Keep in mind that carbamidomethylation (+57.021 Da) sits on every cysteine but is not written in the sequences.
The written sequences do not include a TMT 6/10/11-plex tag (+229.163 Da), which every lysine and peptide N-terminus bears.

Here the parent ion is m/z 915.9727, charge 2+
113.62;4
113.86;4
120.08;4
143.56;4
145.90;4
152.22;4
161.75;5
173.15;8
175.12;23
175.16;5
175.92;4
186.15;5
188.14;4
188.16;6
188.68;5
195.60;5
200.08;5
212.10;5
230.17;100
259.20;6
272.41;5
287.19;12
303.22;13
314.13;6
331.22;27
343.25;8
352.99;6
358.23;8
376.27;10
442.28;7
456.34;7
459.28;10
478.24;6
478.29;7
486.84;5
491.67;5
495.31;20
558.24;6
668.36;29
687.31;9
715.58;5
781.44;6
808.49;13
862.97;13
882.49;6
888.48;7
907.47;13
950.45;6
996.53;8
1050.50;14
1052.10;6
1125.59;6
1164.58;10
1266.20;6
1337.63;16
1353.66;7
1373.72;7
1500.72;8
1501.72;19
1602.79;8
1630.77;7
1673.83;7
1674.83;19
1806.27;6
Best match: TFW[+3.9949]ITNQQTMTAR
Certainty: 90%
PTMs: oxidation to kynurenine on W3
Precursor mass error: +0.6 ppm
Intensity explained: 41%
Backbone bonds with an ion: 8 of 12
Neutral mass: 1829.931 Da
Labelled peaks: 230.17: intact tag, 668.36: b3+, 331.22: b1+, 175.12: y1+, 1050.50: y9+, 303.22: a1+, 996.53: b6+, 1500.72: y12+, 1353.66: y11+, 478.29: b2+, 478.24: y4+, 882.49: b5+, 781.44: b4+, 120.08: imm(F)

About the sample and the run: The digest was prepared with trypsin. The data come from Orbitrap Fusion Lumos.